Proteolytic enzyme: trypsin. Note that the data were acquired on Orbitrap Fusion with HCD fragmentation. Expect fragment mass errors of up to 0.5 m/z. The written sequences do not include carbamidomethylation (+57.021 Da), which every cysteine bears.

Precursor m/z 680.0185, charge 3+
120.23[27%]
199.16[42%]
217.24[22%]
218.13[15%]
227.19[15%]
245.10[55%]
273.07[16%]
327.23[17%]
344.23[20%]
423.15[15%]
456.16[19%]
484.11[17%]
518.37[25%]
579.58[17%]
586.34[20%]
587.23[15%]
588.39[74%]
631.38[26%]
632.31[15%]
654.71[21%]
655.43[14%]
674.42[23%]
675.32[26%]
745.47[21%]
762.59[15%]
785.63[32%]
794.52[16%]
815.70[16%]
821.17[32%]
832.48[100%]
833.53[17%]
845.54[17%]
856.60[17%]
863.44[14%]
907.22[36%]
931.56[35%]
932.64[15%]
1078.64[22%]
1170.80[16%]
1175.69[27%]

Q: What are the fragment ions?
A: 518.37: y4, 631.38: y5 +I, 745.47: y6 +N, 832.48: y7 +S, 931.56: y8 +V, 1078.64: y9 +F, 1175.69: y10 +P, 588.39: y10^2, 273.07: b3 +TNG, 344.23: b4 +A, 863.44: b9, 579.58: y10-H2O^2, 199.16: b2-NH3, 327.23: b4-NH3, 586.34: b6-H2O, 245.10: a3, 120.23: imm F, 833.53: y7 isotope, 932.64: y8 isotope

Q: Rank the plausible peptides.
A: TNGAFLSATPFVSNINWAK
Chance of being right: 0.99
Lower-ranked matches: -

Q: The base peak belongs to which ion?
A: m/z 832.48 is identified as y7, representing the last 7 residues (SNINWAK), charge 1+.

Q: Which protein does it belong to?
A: Dehydrogenase (BK022_18175, A0A1S1P2Q2), residues 354 to 372 (not unique: other genes encoding it, 1).

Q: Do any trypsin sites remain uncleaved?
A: Missed sites: 0.

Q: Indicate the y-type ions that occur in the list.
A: y4, y5, y6, y7, y8, y9 and y10.